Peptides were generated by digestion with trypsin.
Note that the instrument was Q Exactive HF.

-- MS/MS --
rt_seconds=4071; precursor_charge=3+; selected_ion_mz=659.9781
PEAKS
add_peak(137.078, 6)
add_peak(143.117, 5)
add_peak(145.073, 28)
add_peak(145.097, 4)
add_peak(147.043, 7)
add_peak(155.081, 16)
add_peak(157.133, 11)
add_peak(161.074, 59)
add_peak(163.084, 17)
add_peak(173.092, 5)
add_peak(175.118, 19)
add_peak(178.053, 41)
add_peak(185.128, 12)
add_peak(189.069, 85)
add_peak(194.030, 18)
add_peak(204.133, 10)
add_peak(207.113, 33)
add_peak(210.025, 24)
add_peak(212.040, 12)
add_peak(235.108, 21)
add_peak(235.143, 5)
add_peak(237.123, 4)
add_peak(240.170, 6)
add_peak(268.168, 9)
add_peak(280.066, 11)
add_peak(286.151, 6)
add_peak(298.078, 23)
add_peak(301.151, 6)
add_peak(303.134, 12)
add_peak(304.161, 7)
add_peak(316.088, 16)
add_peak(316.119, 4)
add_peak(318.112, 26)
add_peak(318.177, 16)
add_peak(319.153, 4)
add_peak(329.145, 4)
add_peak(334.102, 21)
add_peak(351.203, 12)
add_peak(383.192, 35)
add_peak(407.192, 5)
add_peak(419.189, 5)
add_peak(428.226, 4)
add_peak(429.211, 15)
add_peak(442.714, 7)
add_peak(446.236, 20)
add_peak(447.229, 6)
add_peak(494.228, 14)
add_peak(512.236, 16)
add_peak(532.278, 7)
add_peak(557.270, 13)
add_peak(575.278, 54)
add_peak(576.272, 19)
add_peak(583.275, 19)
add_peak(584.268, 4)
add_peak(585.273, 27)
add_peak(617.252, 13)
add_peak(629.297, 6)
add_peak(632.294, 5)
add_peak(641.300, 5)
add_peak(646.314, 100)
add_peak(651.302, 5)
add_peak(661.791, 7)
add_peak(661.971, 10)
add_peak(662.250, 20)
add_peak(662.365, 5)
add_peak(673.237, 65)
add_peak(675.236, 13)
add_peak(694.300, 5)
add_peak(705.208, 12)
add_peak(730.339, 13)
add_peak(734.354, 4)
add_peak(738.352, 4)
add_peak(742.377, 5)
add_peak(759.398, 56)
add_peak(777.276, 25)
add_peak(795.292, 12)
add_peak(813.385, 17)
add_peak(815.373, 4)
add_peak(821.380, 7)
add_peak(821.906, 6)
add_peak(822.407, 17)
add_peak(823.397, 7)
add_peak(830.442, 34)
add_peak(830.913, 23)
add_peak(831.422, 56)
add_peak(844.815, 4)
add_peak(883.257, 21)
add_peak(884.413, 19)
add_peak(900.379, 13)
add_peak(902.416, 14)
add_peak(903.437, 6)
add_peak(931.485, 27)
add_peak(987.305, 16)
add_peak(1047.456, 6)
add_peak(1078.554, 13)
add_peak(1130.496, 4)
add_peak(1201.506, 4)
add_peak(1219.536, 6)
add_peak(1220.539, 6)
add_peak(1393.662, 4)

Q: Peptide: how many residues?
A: The peptide has 19 residues.

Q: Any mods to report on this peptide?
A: No.

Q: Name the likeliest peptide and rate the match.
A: GMEPGIDEAFTALAEQNGK
How sure: 0.99
Alternatives: none

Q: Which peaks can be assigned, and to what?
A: 145.097 int(TA-CO) | 155.081 int(PG) | 157.133 int(AL-CO) | 161.074 a2 | 173.092 int(TA) | 185.128 int(AL) | 189.069 b2 | 204.133 y2 | 268.168 int(PGI) | 301.151 y3-NH3 | 318.112 b3 | 318.177 y3 | 329.145 int(AEQ) | 383.192 int(PGID) | 428.226 y4-H2O | 429.211 y4-NH3 | 446.236 y4 | 512.236 int(PGIDE) | 557.270 y5-H2O | 575.278 y5 | 583.275 int(PGIDEA) | 585.273 b6 | 646.314 y6 | 742.377 y7-NH3 | 759.398 y7 | 821.906 y16-H2O++ | 822.407 y16-NH3++ | 830.442 y8 | 830.913 y16++ | 900.379 b9 | 931.485 y9 | 1047.456 b10 | 1078.554 y10 | 1219.536 b12 | 1220.539 b12 isotope | 1393.662 y13

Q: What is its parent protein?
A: Ferredoxin--NADP reductase (petH, Q55318), residues 375 to 393.